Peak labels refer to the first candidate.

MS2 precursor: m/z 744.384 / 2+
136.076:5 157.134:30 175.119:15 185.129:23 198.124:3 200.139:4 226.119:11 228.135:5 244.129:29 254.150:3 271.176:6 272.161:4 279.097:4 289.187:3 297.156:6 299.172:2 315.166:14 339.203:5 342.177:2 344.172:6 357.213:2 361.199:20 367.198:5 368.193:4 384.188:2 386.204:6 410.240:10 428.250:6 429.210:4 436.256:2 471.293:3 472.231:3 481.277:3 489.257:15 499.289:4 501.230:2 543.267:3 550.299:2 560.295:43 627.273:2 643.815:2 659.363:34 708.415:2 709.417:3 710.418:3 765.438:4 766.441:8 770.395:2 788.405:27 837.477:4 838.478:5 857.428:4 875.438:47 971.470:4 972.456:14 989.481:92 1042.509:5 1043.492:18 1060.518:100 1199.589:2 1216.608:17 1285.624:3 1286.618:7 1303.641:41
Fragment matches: y1 +R (175.119); y2 +W (361.199); y3 +Q (489.257); y4 +A (560.295); y5 +V (659.363); y6 +E (788.405); y7 +S (875.438); y8 +N (989.481); y9 +A (1060.518); y10 +K(+27.99) (1216.608); y11 +S (1303.641); b2 +AL (185.129); b3 +S (272.161); b4 +K(+27.99) (428.250); b5 +A (499.289); y2-NH3 (344.172); y3-NH3 (472.231); y4-NH3 (543.267); y6-H2O (770.395); y7-H2O (857.428); y8-H2O (971.470); y8-NH3 (972.456); y9-H2O (1042.509); y9-NH3 (1043.492); y10-NH3 (1199.589); y11-H2O (1285.624); y11-NH3 (1286.618); y11-NH3(2+) (643.815); b3-H2O (254.150); b4-H2O (410.240); b5-H2O (481.277); a2 (157.134); a5 (471.293); int. K(+27.99)A-CO (200.139); int. SK(+27.99)-H2O (226.119); int. K(+27.99)A (228.135); int. SK(+27.99) (244.129); int. SK(+27.99)A-H2O (297.156); int. VAQ (299.172); int. SK(+27.99)A (315.166); int. LSK(+27.99)-H2O (339.203); int. K(+27.99)AN (342.177); int. LSK(+27.99) (357.213); int. SK(+27.99)AN (429.210)
ID: ALSK(+27.99)ANSEVAQWR
Estimated probability: 0.90
PTMs: formylation on K4
Chemical formula: C64H102N20O21
Monoisotopic mass: 1486.7528 Da
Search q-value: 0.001
Observed mass: 1486.753 Da
Residues the ladder does not order: A1-L2

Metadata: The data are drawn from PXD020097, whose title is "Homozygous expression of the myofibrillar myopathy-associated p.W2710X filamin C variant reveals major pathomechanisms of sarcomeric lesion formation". Species of origin: Mus musculus. Experimental condition: material: soleus muscle fiber sarcoplasm, laser-microdissected; extract: tryptic digest. The protease here was trypsin. The mass spectrometer used for acquisition was Q Exactive.